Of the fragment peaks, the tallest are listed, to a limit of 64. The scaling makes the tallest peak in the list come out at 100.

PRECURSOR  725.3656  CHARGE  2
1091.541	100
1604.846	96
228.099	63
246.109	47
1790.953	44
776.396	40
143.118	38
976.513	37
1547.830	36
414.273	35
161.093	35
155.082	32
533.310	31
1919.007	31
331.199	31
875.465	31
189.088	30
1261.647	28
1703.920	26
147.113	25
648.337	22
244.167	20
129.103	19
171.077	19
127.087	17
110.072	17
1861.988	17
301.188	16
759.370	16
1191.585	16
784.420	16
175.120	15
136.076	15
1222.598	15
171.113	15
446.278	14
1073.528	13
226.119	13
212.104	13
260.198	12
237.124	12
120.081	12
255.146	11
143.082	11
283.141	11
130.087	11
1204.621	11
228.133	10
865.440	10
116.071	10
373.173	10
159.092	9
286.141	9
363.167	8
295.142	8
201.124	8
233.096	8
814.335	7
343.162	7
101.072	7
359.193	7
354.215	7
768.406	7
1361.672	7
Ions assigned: 147.11 -> y1; 260.20 -> y2; 446.28 -> y3; 533.31 -> y4; 648.34 -> y5; 776.40 -> y6; 875.47 -> y7; 976.51 -> y8; 1091.54 -> y9; 1204.62 -> y10; 1261.65 -> y11; 189.09 -> b2; 246.11 -> b3; 359.19 -> b4; 129.10 -> y1-H2O; 130.09 -> y1-NH3; 759.37 -> y6-NH3; 1073.53 -> y9-H2O; 171.08 -> b2-H2O; 228.10 -> b3-H2O; 161.09 -> a2; 331.20 -> a4; 143.12 -> internal-GI-CO; 171.11 -> internal-GI; 201.12 -> internal-TV; 228.13 -> internal-VQ; 286.14 -> internal-GID; 343.16 -> internal-VQD; 373.17 -> internal-SGID; 101.07 -> imm(Q); 159.09 -> imm(W)
Proposed peptide: TSGIDTVQDSWIK
Posterior probability: 0.99
Mods: none; Calculated monoisotopic mass: 1448.7147 Da; Mass error: +1.3 ppm; Matched intensity: 55%; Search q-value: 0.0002; Protein: DNA protection during starvation protein (dps, A0ABY3YXL0); Position in protein: 88-100; Species: Streptomyces rimosus

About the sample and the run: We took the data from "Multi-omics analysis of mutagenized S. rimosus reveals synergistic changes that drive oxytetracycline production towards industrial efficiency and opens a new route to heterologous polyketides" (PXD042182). The sample analysed here came from Streptomyces rimosus subsp. rimosus. Sample conditions: material: cells. Proteins were proteolysed with trypsin. Analysis was carried out on Q Exactive HF. Fragment m/z values are singly charged equivalents where a charge could be assigned, and as recorded otherwise.